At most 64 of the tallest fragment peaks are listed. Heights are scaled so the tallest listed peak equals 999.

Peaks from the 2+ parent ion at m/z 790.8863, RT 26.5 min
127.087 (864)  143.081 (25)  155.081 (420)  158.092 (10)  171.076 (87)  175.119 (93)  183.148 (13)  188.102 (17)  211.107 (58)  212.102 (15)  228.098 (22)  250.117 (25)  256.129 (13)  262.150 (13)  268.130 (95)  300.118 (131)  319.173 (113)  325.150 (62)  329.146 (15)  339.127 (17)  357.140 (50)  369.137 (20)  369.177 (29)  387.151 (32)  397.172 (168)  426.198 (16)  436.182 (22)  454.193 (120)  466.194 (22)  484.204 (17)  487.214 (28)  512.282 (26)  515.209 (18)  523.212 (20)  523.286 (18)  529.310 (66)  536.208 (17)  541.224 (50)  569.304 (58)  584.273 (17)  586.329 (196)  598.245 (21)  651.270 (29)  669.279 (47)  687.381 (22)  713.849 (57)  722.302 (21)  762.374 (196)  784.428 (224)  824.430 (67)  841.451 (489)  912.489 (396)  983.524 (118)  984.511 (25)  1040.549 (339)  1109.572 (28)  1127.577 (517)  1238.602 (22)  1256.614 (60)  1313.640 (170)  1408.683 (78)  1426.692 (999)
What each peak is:
175.119 → y1 +R
262.150 → y2 +S
319.173 → y3 +G
529.310 → y5 +PI
586.329 → y6 +G
687.381 → y7 +T
784.428 → y8 +P
841.451 → y9 +G
912.489 → y10 +A
983.524 → y11 +A
1040.549 → y12 +G
1127.577 → y13 +S
1256.614 → y14 +E
1313.640 → y15 +G
1426.692 → y16 +P[+15.9949]
713.849 → y16++
762.374 → y17++ +P
155.081 → b2 +GP
268.130 → b3 +P[+15.9949]
325.150 → b4 +G
454.193 → b5 +E
541.224 → b6 +S
598.245 → b7 +G
669.279 → b8 +A
158.092 → y1-NH3
512.282 → y5-NH3
569.304 → y6-NH3
824.430 → y9-NH3
1109.572 → y13-H2O
1238.602 → y14-H2O
1408.683 → y16-H2O
250.117 → b3-H2O
436.182 → b5-H2O
523.212 → b6-H2O
651.270 → b8-H2O
722.302 → b9-H2O
127.087 → a2
426.198 → a5
143.081 → int AA
171.076 → int P[+15.9949]G
211.107 → int PP[+15.9949]
256.129 → int GPT
300.118 → int P[+15.9949]GE
387.151 → int P[+15.9949]GES
397.172 → int PP[+15.9949]GE
484.204 → int PP[+15.9949]GES
515.209 → int P[+15.9949]GESGA
523.286 → int PTGPIG
Plausible peptides:
- GPP[+15.9949]GESGAAGPTGPIGSR 90%
Intensity explained: 96% | Bond coverage: 16 of 17 | Source protein: Collagen alpha-2(I) chain (COL1A2, P08123) | Position in protein: 592-609 | Species: Homo sapiens | Stretches of unproven order: P14-I15

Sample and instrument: The sample comes from Homo sapiens. Conditions of this sample: material: skin, inner arm (sun-protected). Proteolysis was carried out with trypsin. Instrument of acquisition: LTQ Orbitrap Velos.